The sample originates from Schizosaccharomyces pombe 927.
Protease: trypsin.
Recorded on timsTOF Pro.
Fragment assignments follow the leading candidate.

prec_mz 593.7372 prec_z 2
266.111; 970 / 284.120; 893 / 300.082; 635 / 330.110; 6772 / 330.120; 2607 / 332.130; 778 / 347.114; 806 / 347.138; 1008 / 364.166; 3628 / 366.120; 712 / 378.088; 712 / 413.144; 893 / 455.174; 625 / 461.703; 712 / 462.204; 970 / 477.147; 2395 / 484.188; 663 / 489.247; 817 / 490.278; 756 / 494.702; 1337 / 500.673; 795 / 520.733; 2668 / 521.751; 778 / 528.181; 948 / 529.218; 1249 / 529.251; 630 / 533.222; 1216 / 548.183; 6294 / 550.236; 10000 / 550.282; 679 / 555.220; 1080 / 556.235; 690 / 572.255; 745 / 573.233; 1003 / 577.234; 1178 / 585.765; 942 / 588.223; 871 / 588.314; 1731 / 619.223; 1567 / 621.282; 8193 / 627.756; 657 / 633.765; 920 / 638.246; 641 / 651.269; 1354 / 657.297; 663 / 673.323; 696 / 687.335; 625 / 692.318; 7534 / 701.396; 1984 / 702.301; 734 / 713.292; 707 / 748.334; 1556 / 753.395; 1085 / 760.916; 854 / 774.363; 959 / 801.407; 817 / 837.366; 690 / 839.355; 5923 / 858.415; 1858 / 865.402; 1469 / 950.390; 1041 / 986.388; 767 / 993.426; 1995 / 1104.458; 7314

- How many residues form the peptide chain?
  The peptide has 10 residues.

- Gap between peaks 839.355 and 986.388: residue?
  Delta = 147.033; match: methionine (M) with oxidation (residue mass 147.035).

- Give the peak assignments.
  y(3)+ (364.166); y(5)+ (621.282); y(6)+ (692.318); y(7)+ (839.355); y(8)+ (986.388); y(9)++ (529.218); y(3)-NH3+ (347.138); y(4)-NH3+ (533.222); y(9)-CH4SO+ (993.426); b(3)-H2O+ (330.110); b(4)-H2O+ (477.147); b(5)-H2O+ (548.183); b(6)-CH4SO+ (573.233); b(6)-H2O+ (619.223)

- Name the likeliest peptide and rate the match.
  EAM(ox)M(ox)AAWC(cam)GK 99%

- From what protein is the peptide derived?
  Dihydrolipoyl dehydrogenase, mitochondrial (dld1, O00087), residues 498 to 507.

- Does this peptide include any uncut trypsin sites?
  Missed sites: 0.